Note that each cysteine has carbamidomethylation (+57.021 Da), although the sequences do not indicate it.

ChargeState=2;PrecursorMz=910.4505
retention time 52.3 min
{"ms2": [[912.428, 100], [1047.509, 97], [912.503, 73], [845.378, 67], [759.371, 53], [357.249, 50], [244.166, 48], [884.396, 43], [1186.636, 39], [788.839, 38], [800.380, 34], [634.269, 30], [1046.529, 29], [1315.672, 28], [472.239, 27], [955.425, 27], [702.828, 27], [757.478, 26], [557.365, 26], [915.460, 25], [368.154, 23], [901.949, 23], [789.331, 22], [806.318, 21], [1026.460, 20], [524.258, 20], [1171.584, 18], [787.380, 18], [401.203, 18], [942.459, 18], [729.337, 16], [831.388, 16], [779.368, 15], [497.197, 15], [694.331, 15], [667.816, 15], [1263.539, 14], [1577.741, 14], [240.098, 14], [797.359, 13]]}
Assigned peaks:
y2 +PK 244.166
y3 +L 357.249
y5 +SI 557.365
y7 +SL 757.478
y11 1186.636
y12 +E 1315.672
y14++ +EE 787.380
b5 634.269
b7 +GD 806.318
b11 1263.539
Match: VFEEEGDQESLSILPK - near certain
Molecular formula: C80H126N18O30
Share of listed intensity explained: 24%
Order not fixed by the main ion series: V1-F2, G6-D7, Q8-E9, S10-L11, S12-I13, P15-K16

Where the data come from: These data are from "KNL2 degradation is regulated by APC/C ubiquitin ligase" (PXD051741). Sample organism: Arabidopsis thaliana. The sample: extract: IgG bead affinity purification, in-gel tryptic digest. The protein sample was treated with trypsin for digestion. The peptides were measured on maXis.